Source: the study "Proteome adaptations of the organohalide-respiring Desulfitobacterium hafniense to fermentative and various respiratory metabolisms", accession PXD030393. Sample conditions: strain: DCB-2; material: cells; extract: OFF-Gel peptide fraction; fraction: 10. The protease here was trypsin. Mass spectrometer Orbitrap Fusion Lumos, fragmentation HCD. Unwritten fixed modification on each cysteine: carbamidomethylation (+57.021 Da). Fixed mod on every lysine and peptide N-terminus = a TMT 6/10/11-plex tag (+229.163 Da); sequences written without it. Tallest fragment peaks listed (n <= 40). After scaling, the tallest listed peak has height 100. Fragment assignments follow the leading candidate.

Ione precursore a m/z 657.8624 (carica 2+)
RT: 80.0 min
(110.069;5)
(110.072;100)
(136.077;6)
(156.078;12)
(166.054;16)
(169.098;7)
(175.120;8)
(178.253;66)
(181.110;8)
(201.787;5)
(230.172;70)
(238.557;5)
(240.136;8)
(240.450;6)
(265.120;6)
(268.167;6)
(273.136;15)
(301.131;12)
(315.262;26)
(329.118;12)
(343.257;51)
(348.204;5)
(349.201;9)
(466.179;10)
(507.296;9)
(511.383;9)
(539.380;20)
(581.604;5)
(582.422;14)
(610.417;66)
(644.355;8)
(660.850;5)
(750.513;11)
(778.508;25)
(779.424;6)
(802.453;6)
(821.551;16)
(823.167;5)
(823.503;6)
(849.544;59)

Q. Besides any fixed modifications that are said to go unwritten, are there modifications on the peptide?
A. The answer is yes: oxidation on M10.

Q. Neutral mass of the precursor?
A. The expression (m/z − 1.00728) × 2 evaluates to 1313.710 Da.

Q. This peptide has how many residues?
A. Length: 10 residues.

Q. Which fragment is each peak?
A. y1 +M(+15.99) = 166.054, y2 +Y = 329.118, y3 +H = 466.179, b1 +L = 343.257, b3 +PV = 539.380, b4 +A = 610.417, b6 +PA = 778.508, b7 +A = 849.544, y2-CH4SO = 265.120, a1 = 315.262, a3 = 511.383, a4 = 582.422, a6 = 750.513, a7 = 821.551, int. AP = 169.098, int. APA = 240.136, int. PVA = 268.167, int. HY-CO = 273.136, int. HY = 301.131, int. PVAPAA = 507.296, H immonium = 110.072, Y immonium = 136.077, whole tag = 230.172

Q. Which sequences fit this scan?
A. LPVAPAAHYM(+15.99) (0.99)

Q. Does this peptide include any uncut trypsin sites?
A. Zero missed sites.

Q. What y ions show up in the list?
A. y1, y2 and y3.